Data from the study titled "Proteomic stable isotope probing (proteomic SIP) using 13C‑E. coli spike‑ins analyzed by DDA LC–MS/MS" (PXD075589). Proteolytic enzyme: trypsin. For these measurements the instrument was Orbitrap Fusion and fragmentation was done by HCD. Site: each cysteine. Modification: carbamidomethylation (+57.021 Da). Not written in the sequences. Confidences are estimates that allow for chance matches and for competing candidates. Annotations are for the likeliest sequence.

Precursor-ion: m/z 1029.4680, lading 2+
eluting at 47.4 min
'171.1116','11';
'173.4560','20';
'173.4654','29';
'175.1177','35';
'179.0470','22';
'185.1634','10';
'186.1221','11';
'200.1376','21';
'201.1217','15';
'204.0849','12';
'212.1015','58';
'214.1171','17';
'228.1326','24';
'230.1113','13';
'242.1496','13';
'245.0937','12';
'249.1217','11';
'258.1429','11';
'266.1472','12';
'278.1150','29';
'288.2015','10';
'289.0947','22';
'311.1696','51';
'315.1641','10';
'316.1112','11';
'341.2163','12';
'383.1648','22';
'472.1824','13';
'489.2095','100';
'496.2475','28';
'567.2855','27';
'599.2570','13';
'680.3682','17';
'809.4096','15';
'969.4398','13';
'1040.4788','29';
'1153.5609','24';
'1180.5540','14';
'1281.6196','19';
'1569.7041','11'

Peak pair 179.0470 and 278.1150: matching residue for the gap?
The gap is 99.0680, which matches valine (V), residue mass 99.0684.

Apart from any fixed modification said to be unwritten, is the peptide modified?
No modification to report.

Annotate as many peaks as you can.
179.05 y1 +C, 278.12 y2 +V, 489.21 y4 +PN, 383.16 b4, 496.25 b5 +I, 567.29 b6 +A, 680.37 b7 +L, 809.41 b8 +E, 969.44 b9 +C, 1040.48 b10 +A, 1153.56 b11 +L, 1281.62 b12 +Q, 1569.70 b14 +CQ, 472.18 y4-NH3, 186.12 internal NV-CO, 212.10 internal PN, 214.12 internal NV, 242.15 internal LQ, 289.09 internal QC, 311.17 internal PNV

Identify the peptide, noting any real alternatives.
SASHIALECALQCQPNVC
How sure: confident, 99%
Other candidates: none found